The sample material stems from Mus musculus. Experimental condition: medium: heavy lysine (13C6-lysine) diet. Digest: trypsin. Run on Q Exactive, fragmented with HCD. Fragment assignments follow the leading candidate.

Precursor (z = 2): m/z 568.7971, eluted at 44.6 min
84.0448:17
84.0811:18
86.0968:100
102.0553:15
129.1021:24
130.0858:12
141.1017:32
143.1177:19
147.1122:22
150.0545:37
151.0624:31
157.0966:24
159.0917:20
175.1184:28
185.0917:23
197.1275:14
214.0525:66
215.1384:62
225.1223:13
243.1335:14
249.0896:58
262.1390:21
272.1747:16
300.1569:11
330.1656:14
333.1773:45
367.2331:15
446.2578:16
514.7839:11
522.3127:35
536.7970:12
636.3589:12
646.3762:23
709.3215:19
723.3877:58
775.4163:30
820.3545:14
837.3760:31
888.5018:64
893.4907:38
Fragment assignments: 84.0448 imm E-H2O; 84.0811 imm K-NH3; 86.0968 imm L/I; 102.0553 imm E; 129.1021 y_1-H2O; 130.0858 y_1-NH3; 147.1122 y_1; 185.0917 b_2-CH4SO; 249.0896 b_2; 262.1390 y_2; 300.1569 int. IAD; 330.1656 int. LES; 333.1773 y_3; 446.2578 y_4; 536.7970 precursor-CH4SO^2; 646.3762 y_6; 775.4163 y_7; 888.5018 y_8
Best match: TM(+15.99)LESLIADK
Assignment confidence: confident
Other possibilities: -
Theoretical neutral mass: 1135.5795 Da | Error: +0.2 ppm | Matched intensity: 46% | Backbone bonds with an ion: 7 of 9 | Order taken from the database: T1-M2, S5-L6